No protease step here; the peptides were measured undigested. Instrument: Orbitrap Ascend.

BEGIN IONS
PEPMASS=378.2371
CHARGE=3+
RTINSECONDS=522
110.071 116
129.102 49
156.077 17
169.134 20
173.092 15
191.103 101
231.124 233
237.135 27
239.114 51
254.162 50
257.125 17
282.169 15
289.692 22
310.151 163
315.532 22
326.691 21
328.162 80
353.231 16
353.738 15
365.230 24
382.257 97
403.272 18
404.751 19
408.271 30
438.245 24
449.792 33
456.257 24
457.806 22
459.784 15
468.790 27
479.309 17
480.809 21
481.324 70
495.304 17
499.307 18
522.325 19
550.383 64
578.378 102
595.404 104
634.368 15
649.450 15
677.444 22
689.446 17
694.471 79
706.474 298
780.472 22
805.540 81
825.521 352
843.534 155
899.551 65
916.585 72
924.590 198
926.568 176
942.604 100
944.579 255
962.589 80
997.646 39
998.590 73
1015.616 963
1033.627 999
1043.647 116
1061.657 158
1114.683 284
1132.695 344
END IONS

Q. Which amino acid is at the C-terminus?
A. Alanine [A].

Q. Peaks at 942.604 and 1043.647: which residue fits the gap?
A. Measured gap 101.043 versus residue mass 101.048: a match to threonine (T).

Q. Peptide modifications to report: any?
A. No.

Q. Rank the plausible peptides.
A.
#1 VPRKPVKHTA - very strong

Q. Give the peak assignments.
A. [(110.071, "imm(H)"), (169.134, "a_2"), (173.092, "y_2-H2O"), (191.103, "y_2"), (239.114, "int. HT"), (254.162, "int. PR"), (289.692, "b_5 2+"), (310.151, "y_3-H2O"), (326.691, "y_6 2+"), (328.162, "y_3"), (353.231, "b_3"), (365.230, "int. VKH"), (382.257, "int. PRK"), (403.272, "b_7 2+"), (438.245, "y_4-H2O"), (456.257, "y_4"), (459.784, "y_8-H2O 2+"), (468.790, "y_8 2+"), (479.309, "int. PRKP"), (481.324, "b_4"), (522.325, "b_9 2+"), (550.383, "a_5"), (578.378, "b_5"), (634.368, "y_6-H2O"), (649.450, "a_6"), (677.444, "b_6"), (706.474, "int. PRKPVK"), (780.472, "y_7"), (805.540, "b_7"), (924.590, "b_8-H2O"), (942.604, "b_8"), (1015.616, "y_9-H2O"), (1033.627, "y_9"), (1043.647, "b_9"), (1132.695, "p")]